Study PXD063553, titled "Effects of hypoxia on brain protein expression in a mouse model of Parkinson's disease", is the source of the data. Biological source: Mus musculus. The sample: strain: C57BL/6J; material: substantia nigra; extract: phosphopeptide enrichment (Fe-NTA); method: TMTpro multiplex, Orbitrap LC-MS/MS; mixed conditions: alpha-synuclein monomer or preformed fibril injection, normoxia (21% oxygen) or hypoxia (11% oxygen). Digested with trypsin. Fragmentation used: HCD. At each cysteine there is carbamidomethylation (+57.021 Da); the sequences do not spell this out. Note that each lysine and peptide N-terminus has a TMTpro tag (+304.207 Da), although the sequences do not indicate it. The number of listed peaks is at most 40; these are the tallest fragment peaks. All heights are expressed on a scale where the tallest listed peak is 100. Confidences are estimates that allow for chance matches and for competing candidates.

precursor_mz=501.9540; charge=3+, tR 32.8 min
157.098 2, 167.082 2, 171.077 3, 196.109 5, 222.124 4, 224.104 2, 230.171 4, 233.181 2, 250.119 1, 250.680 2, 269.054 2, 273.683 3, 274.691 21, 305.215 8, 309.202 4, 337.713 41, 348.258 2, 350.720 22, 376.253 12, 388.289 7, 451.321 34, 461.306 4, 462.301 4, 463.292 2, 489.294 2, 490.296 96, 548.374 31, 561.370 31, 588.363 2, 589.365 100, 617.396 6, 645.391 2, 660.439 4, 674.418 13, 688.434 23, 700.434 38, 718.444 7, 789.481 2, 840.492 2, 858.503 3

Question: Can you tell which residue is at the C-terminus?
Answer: Lysine, written K.

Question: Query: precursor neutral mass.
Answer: The calculation (m/z − 1.00728) × 3 returns 1502.840 Da.

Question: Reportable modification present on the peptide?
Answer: Modified: yes (phosphorylation on S6).

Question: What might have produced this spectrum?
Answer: ANVVTS[+79.9663]PK
Assignment confidence: confident
Alternative assignments: nothing close

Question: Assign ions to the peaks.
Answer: 269.054 internal TS[+79.9663], 274.691 y2 2+, 305.215 intact tag, 309.202 y3-H3PO4 2+, 348.258 a1, 376.253 b1, 451.321 y1, 462.301 a2, 490.296 b2, 548.374 y2, 561.370 a3, 589.365 b3, 617.396 y3-H3PO4, 660.439 a4, 688.434 b4, 718.444 y4-H3PO4, 789.481 b5, 858.503 b6-H3PO4

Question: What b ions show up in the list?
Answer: b1, b2, b3, b4 and b5.

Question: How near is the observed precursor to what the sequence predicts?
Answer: From the calculated m/z, 501.9524, an error of +3.1 ppm follows.

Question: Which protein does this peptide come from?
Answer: Isoform 4 of Calcium/calmodulin-dependent protein kinase type II subunit delta (Camk2d, Q6PHZ2-5), residues 333 to 340; number of other genes with the same peptide: 1.